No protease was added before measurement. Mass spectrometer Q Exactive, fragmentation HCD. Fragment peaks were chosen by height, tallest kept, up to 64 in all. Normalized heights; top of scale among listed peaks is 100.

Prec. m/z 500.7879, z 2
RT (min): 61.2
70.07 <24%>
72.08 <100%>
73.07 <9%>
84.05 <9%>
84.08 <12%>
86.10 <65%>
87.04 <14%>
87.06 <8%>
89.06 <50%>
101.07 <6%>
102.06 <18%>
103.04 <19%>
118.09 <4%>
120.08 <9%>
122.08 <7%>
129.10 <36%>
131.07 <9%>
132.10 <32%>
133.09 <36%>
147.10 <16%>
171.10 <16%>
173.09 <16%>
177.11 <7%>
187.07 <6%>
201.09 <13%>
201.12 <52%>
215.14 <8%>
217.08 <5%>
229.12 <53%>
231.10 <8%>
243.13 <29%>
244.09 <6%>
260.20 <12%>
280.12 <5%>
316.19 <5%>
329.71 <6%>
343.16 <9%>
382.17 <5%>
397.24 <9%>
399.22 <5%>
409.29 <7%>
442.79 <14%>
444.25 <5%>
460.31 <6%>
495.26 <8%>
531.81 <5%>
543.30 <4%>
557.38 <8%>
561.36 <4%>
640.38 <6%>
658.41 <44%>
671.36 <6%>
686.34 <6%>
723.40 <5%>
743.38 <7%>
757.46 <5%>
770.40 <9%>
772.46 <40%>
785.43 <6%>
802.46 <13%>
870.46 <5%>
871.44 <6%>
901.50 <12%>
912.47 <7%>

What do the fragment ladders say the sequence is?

The precursor ion at m/z 500.7879 carries charge 2+, so its neutral mass is 999.561 Da.

y ions: C-terminus first, starting mass water plus a proton (19.018):
y1 132.10: +113.08 = L/I
y2 260.20: +128.10 = K
y4 460.31: +200.11 = a mass that would fit L/I + S, or T + V
y5 561.36: +101.05 = T
y6 658.41: +97.05 = P
y7 772.46: +114.05 = N
y8 901.50: +129.04 = E
Remainder from the last y ion to MH+: 99.07 = V

b series, N-terminal residue first, counted from a proton (1.007):
b2 229.12: +228.11 = a mass that would fit D + L/I, or E + V, or M + P
b3 343.16: +114.04 = N

So far the sequence reads VENPT[200.11]KL, with masses in place of the unread parts. Any L could be I.

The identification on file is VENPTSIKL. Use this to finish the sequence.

200.11 Da is SI, whose residues add up to 200.116.
Calculated mass 999.560 Da; observed 999.561 Da.

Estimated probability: 0.99
Peaks accounted for: 132.10 y_1, 260.20 y_2, 460.31 y_4, 561.36 y_5, 658.41 y_6, 329.71 y_6^2, 772.46 y_7, 901.50 y_8, 229.12 b_2, 343.16 b_3, 201.12 a_2, 244.09 int(EN), 399.22 int(PTSI), 70.07 imm P, 72.08 imm V, 84.05 imm E-H2O, 84.08 imm K-NH3, 86.10 imm L/I, 87.06 imm N, 102.06 imm E